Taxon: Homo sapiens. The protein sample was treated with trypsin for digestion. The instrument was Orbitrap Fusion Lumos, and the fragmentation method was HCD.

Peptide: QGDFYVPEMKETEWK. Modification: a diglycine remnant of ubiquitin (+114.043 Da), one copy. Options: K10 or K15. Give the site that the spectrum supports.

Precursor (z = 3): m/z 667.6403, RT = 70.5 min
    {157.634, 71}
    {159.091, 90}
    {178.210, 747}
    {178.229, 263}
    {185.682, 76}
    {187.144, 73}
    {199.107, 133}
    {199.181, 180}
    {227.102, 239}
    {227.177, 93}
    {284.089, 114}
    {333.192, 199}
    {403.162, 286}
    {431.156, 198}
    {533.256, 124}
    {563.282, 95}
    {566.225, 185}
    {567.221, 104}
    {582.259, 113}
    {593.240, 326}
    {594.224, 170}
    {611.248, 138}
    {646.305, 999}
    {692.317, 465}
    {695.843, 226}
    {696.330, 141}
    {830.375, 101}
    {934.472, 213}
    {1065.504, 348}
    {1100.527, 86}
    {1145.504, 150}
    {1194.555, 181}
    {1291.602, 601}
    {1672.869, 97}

The peptide is QGDFYVPEMK[+114.0429]ETEWK; the site is K10. The assignment to K10 agrees with y(2) at 333.192 and y(4) at 563.282, while the assignment to K15 does not.

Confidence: very strong, 99%
Ions assigned: y(9)(2+) (646.305), y(9) (1291.602), y(7) (1065.504), b(5)-H2O (593.240), int(PE) (227.102), y(10)(2+) (695.843), y(6) (934.472), y(2) (333.192), b(4)-NH3 (431.156), y(8) (1194.555), b(5)-NH3 (594.224), b(5) (611.248), int(PE-CO) (199.107), y(7)(2+) (533.256), b(3)-NH3 (284.089), int(PEMK[+114.0429]ET) (830.375), y(4) (563.282), imm(W) (159.091)